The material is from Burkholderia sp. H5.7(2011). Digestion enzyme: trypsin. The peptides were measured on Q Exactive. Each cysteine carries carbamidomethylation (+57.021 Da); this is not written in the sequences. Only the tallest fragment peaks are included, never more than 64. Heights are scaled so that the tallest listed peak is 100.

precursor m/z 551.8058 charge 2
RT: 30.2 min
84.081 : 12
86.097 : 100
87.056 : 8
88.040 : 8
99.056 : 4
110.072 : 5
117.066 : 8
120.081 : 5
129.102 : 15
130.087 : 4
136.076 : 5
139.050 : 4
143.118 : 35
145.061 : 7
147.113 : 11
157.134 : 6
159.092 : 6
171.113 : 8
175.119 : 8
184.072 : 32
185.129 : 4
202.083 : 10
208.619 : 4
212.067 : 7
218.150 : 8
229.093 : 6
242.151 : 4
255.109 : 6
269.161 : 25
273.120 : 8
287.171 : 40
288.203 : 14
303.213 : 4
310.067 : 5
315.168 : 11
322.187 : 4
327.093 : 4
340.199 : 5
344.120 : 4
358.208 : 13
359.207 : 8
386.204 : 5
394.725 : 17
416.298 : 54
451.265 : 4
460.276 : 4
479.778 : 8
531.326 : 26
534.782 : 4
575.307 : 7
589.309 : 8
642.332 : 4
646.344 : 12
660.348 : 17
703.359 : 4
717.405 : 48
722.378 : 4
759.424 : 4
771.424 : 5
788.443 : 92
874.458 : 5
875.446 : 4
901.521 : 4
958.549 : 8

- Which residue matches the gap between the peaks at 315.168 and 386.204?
  Observed 71.036, residue mass 71.037, matched to alanine (A).

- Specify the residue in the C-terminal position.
  K (lysine).

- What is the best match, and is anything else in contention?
  GSGIAWDLRK
How sure: firm

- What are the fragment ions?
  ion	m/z
y1 +K	147.11
y2 +R	303.21
y3 +L	416.30
y4 +D	531.33
y5 +W	717.41
y5 2+	359.21
y6 +A	788.44
y6 2+	394.73
y7 +I	901.52
y7 2+	451.27
y8 +G	958.55
y8 2+	479.78
b2 +GS	145.06
b3 +G	202.08
b4 +I	315.17
b5 +A	386.20
y1-H2O	129.10
y1-NH3	130.09
b3-H2O	184.07
a2	117.07
a4	287.17
a5	358.21
internal GI-CO	143.12
internal IA-CO	157.13
internal GI	171.11
internal IA	185.13
internal GIA	242.15
imm(K-NH3)	84.08
imm(L/I)	86.10
imm(D)	88.04
imm(W)	159.09
Probable co-eluting peptide: NNDLADLEAK (2+, m/z 551.77): y2 218.15, b2 229.09, b3 344.12, y4 460.28, y5 575.31, y6 646.34, y7 759.42, y8 874.46